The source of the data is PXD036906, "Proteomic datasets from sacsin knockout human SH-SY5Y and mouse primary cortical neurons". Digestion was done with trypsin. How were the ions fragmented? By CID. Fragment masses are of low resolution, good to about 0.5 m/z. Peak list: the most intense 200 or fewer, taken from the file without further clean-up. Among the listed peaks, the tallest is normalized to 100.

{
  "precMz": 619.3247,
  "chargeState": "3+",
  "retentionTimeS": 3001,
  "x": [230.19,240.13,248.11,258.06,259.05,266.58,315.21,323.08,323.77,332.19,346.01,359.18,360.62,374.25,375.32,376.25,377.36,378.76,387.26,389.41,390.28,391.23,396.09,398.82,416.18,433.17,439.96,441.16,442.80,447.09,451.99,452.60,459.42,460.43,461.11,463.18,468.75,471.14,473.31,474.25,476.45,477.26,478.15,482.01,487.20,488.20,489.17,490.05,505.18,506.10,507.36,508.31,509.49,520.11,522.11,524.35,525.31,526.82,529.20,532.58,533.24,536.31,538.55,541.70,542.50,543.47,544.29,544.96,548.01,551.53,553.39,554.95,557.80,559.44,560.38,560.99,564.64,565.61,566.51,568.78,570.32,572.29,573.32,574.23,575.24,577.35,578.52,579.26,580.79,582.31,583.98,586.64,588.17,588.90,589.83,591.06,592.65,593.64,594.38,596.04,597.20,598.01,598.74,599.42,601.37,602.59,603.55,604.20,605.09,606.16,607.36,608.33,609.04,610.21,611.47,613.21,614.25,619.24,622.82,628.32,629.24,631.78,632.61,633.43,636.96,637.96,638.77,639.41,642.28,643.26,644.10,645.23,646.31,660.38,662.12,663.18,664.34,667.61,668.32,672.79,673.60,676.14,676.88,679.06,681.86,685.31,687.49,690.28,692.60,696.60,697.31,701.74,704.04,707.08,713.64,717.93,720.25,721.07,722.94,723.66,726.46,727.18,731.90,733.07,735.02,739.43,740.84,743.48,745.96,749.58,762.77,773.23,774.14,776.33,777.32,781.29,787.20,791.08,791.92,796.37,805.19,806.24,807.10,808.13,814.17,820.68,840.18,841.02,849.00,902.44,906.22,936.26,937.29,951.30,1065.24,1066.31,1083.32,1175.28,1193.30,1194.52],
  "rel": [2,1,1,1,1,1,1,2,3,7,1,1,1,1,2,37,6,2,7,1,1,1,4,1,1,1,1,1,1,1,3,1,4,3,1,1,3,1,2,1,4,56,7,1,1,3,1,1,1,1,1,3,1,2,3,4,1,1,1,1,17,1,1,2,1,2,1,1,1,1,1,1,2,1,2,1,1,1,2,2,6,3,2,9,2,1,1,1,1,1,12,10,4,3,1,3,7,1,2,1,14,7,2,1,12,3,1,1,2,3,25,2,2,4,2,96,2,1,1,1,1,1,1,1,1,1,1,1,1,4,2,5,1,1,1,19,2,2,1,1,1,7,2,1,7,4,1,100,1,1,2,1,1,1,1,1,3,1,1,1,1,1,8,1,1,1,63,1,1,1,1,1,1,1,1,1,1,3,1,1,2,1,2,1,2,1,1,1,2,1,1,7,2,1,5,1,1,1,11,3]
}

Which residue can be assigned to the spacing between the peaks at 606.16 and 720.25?
The match is asparagine (N): gap 114.09, residue mass 114.04.

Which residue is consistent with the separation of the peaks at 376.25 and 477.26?
The spacing comes out at 101.01. That corresponds to threonine (T), residue mass 101.05.

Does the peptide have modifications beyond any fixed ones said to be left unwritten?
Yes, it is modified: a TMT 6/10/11-plex tag on the N-terminus and a TMT 6/10/11-plex tag on K11.

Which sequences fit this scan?
- (+229.16)-TQFNSEEQWTK(+229.16)	very high

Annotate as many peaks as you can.
y3++ = 332.19; y1 = 376.25; y1 isotope = 377.36; b6++ = 468.75; y2 = 477.26; y2 isotope = 478.15; b7++ = 533.24; b8++ = 597.20; b3 = 606.16; precursor-H2O+++ = 613.21; y3-H2O = 645.23; y3-H2O isotope = 646.31; y3 = 663.18; y3 isotope = 664.34; b9++ = 690.28; b4 = 720.25; b4 isotope = 721.07; b10++ = 740.84; b6 = 936.26; b6 isotope = 937.29; b7 = 1065.24; b7 isotope = 1066.31; b8 = 1193.30

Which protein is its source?
Beclin-1 (Becn1, O88597), residues 415 to 425.

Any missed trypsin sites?
Missed cleavages: none.

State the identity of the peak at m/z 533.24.
The ion b7++ gives the peak at m/z 533.24; it corresponds to the first 7 residues (TQFNSEE), charge 2+.